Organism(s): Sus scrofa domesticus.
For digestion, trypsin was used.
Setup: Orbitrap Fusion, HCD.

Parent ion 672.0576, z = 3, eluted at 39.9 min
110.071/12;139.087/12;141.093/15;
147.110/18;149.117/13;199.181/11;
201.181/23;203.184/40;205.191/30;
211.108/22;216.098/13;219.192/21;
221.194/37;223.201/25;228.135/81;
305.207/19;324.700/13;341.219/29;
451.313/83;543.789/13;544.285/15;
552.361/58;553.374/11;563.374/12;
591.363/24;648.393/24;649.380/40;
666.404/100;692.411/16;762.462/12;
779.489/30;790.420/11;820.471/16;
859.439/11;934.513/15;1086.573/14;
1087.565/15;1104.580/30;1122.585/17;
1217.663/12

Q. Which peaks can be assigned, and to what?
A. 451.313 y1+, 552.361 y2+, 666.404 y3+, 779.489 y4+, 228.135 b2+, 341.219 b3+, 591.363 b5+, 692.411 b6+, 820.471 b7+, 934.513 b8+, 1122.585 b10+, 648.393 y3-H2O+, 649.380 y3-NH3+, 324.700 y3-H2O++, 762.462 y4-NH3+, 211.108 b2-NH3+, 1104.580 b10-H2O+, 1217.663 b11-H2O+, 216.098 internal NT, 110.071 H immonium

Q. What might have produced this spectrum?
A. VQLLHTQNTSLINTK[+304.2054]
Confidence: 99%

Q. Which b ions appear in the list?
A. b2, b3, b5, b6, b7, b8 and b10.

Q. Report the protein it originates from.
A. Myosin-2 (MYH2, Q9TV63), residues 1717 to 1731 (other genes whose proteins hold it: 14).

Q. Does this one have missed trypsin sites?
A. No site was missed.

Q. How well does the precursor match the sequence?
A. The computed m/z is 672.0581; the error is therefore -0.8 ppm.